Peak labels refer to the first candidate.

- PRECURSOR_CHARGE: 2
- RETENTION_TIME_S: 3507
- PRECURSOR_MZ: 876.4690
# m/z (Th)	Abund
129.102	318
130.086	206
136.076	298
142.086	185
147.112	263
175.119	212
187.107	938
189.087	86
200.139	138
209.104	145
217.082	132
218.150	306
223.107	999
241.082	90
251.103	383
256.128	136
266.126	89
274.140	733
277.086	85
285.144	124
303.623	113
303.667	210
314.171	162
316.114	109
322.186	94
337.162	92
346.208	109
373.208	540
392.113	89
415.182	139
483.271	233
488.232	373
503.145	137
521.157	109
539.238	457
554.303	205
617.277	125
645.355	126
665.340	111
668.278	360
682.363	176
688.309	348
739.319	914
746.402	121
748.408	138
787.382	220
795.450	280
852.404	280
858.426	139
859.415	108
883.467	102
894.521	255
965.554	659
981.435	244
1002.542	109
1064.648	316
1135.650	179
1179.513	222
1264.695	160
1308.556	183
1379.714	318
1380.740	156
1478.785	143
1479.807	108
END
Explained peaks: 147.112 = y1, 218.150 = y2, 346.208 = y3, 483.271 = y4, 554.303 = y5, 682.363 = y6, 795.450 = y7, 894.521 = y8, 965.554 = y9, 1135.650 = y11, 1264.695 = y12, 1379.714 = y13, 1478.785 = y14, 274.140 = b2, 373.208 = b3, 488.232 = b4, 617.277 = b5, 688.309 = b6, 787.382 = b7, 858.426 = b8, 129.102 = y1-H2O, 130.086 = y1-NH3, 200.139 = y2-H2O, 665.340 = y6-NH3, 256.128 = b2-H2O, 316.114 = int. DEA, 337.162 = int. QAH, 415.182 = int. VDEA
Proposed peptides:
1) SK(+58.01)VDEAVAVLQAHQAK (prob. 0.75)
Neutral mass: 1750.923 Da

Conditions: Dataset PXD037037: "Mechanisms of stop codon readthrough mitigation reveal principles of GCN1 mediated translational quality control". The study covers Caenorhabditis elegans and Homo sapiens. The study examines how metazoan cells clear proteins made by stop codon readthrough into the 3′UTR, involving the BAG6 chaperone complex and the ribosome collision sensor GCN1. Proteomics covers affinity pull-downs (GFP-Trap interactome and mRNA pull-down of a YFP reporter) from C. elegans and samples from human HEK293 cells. The enzyme used for digestion was trypsin. For these measurements the instrument was Q Exactive HF and fragmentation was done by HCD.